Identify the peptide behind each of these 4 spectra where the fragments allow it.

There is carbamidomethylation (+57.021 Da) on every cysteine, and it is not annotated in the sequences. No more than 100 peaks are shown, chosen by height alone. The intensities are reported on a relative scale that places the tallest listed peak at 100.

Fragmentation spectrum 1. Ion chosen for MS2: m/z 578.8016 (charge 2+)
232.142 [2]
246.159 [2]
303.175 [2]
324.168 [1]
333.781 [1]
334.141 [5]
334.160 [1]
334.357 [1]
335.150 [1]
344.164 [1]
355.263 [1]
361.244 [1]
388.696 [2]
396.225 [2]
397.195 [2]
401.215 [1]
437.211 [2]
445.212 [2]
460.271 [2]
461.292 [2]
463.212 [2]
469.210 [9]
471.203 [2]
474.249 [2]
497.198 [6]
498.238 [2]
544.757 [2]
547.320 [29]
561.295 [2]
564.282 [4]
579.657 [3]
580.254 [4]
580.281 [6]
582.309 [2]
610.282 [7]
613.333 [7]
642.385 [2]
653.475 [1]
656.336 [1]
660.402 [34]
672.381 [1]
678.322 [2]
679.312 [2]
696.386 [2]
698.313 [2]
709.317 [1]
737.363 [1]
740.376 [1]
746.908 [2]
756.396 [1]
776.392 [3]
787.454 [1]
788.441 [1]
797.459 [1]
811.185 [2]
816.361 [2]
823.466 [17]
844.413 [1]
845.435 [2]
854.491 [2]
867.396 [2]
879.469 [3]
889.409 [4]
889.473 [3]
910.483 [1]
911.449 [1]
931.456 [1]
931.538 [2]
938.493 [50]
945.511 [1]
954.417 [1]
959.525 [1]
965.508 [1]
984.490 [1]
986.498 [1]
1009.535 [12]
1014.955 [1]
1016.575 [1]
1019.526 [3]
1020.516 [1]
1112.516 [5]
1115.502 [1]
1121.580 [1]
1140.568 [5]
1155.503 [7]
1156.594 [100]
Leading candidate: FADYISK(+86.04)AR
Est. probability: 90%
Molecular formula: C53H81N13O16
Mass error: -3.3 ppm
Explained intensity: 65%
Source protein: PRA1 family protein 3 (Arl6ip5, Q8R5J9)
Location: 179-187
Precursor neutral mass: 1155.589 Da
Ion assignments: [(246.159, "y2"), (334.141, "b3"), (469.210, "a4"), (497.198, "b4"), (547.320, "y4"), (610.282, "b5"), (642.385, "y5-H2O"), (660.402, "y5"), (679.312, "b6-H2O"), (823.466, "y6"), (911.449, "b7"), (938.493, "y7"), (1009.535, "y8"), (1156.594, "precursor")]

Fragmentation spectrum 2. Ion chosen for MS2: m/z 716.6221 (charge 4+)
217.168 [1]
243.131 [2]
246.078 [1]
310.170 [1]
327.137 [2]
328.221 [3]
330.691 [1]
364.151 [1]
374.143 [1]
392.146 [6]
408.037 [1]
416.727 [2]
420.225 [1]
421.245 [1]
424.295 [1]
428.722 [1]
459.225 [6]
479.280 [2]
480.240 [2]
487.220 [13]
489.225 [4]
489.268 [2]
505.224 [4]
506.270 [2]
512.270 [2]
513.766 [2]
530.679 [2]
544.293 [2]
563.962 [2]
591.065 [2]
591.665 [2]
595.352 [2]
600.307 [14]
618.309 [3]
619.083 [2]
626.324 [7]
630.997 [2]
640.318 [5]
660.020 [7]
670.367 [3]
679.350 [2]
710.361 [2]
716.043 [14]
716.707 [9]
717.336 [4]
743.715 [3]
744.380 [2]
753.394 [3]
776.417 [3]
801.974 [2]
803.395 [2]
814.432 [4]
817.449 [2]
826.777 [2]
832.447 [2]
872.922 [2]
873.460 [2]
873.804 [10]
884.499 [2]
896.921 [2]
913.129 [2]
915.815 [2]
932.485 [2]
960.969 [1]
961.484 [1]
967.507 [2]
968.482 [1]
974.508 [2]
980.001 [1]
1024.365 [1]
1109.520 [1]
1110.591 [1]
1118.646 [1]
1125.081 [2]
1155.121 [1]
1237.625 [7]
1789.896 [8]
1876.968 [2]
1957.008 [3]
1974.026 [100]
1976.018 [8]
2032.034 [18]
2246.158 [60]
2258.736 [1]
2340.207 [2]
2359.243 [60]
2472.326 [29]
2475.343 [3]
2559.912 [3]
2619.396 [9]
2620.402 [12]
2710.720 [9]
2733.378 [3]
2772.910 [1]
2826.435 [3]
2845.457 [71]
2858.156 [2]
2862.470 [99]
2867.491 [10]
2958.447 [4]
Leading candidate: EDFLIK(+86.04)IETWHKPDLGTQENVHK
Est. probability: 40%
Close rivals: another sequence or form (prob. 60%)
Precursor neutral mass: 2862.459 Da
Ion assignments: [(364.151, "a3"), (392.146, "b3"), (416.727, "b6++"), (487.220, "b4-H2O"), (489.268, "internal DFLI"), (505.224, "b4"), (600.307, "b5-H2O"), (618.309, "b5"), (626.324, "y5"), (640.318, "y16+++"), (814.432, "b6-H2O"), (832.447, "b6"), (873.804, "y21+++"), (967.507, "b15-H2O++"), (1237.625, "y11"), (1789.896, "y15"), (2032.034, "y17"), (2246.158, "y18"), (2359.243, "y19"), (2472.326, "y20"), (2619.396, "y21"), (2620.402, "y21 isotope")]

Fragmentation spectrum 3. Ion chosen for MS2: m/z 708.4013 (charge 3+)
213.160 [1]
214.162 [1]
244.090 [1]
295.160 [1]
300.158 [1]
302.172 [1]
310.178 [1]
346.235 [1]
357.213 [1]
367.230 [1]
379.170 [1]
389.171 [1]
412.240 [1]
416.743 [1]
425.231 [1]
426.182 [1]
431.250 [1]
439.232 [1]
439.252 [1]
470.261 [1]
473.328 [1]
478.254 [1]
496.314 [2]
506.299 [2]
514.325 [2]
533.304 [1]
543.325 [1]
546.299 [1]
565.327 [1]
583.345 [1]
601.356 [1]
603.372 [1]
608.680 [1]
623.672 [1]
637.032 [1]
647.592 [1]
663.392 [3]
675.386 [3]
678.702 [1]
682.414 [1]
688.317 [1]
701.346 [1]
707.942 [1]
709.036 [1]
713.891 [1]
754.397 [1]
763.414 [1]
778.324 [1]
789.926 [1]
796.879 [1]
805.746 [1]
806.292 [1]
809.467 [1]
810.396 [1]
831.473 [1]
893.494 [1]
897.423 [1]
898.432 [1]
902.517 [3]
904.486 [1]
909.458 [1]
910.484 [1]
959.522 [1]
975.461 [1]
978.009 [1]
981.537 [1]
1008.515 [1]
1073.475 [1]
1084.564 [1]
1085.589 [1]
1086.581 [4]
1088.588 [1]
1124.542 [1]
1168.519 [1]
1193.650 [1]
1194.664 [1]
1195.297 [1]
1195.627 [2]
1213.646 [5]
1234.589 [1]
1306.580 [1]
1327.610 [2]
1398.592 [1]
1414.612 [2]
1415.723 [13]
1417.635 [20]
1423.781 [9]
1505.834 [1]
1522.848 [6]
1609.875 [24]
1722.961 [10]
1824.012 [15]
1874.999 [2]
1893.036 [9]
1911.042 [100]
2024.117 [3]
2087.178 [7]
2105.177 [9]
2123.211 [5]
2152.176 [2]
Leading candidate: VISTLSVGVDHLALDEIK(+86.04)K
Est. probability: 85%
Close rivals: another sequence or form (prob. 15%)
Molecular formula: C95H163N23O31
Mass error: -3.0 ppm
Explained intensity: 59%
Source protein: Glyoxylate reductase/hydroxypyruvate reductase (Grhpr, Q91Z53)
Location: 77-95
Precursor neutral mass: 2122.182 Da
Ion assignments: [(213.160, "b2"), (302.172, "internal IST"), (357.213, "internal LSVG"), (496.314, "b5-H2O"), (514.325, "b5"), (583.345, "b6-H2O"), (601.356, "b6"), (603.372, "y4"), (682.414, "b7-H2O"), (831.473, "y6"), (902.517, "y7"), (1423.781, "y12"), (1505.834, "y13-NH3"), (1522.848, "y13"), (1609.875, "y14"), (1722.961, "y15"), (1824.012, "y16"), (1893.036, "y17-H2O"), (1911.042, "y17"), (2024.117, "y18")]

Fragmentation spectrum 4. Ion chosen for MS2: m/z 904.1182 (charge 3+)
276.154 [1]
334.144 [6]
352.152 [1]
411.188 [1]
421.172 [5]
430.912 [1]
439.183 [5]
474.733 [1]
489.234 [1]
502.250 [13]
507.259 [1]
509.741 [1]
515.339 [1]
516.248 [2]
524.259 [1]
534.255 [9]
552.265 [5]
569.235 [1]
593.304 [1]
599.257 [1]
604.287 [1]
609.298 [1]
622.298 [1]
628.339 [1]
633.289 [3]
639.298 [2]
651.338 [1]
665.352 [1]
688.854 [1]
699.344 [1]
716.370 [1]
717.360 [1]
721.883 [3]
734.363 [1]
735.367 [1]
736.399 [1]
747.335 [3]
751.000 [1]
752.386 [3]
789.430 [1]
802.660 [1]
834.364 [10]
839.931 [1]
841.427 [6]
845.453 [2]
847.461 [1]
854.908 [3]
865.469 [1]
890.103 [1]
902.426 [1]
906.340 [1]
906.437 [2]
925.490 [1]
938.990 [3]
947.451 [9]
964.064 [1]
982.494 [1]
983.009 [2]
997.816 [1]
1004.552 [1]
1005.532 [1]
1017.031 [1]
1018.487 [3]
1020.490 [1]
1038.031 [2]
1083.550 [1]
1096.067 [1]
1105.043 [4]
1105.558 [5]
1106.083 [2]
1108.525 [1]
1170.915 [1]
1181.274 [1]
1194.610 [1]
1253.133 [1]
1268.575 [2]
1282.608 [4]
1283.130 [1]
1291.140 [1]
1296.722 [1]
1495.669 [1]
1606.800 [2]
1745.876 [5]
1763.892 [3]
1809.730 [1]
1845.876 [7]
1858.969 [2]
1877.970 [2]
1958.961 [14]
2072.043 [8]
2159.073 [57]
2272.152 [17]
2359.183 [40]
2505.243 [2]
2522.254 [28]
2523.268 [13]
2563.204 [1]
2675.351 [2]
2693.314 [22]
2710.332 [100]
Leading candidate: STYSISIIHPK(+86.04)EYSALSNMPEEK
Est. probability: 65%
Close rivals: another sequence or form (prob. 35%)
Precursor neutral mass: 2709.333 Da
Ion assignments: [(276.154, "y2"), (334.144, "b3-H2O"), (352.152, "b3"), (411.188, "a4"), (421.172, "b4-H2O"), (439.183, "b4"), (502.250, "y4"), (509.741, "y9++"), (534.255, "b5-H2O"), (552.265, "b5"), (633.289, "y5"), (639.298, "b6"), (721.883, "b12++"), (734.363, "b7-H2O"), (747.335, "y6"), (752.386, "b7"), (834.364, "y7"), (841.427, "y21+++"), (847.461, "b8-H2O"), (854.908, "y14++"), (865.469, "b8"), (938.990, "b16++"), (947.451, "y8"), (982.494, "b17++"), (1018.487, "y9"), (1105.043, "b19++"), (1268.575, "y11"), (1282.608, "b22++"), (1745.876, "b15-H2O"), (1763.892, "b15"), (1845.876, "y15"), (1858.969, "b16-H2O"), (1958.961, "y16"), (2072.043, "y17"), (2159.073, "y18"), (2272.152, "y19"), (2359.183, "y20"), (2505.243, "y21-NH3"), (2522.254, "y21"), (2523.268, "y21 isotope"), (2710.332, "precursor")]

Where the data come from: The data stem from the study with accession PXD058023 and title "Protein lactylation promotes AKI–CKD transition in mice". The sample is from Mus musculus. Enzyme used for proteolysis: trypsin. Mass spectrometer: timsTOF Pro. Peaks come from MaxQuant's processed lists, in which most multiply charged fragments are given as 1+.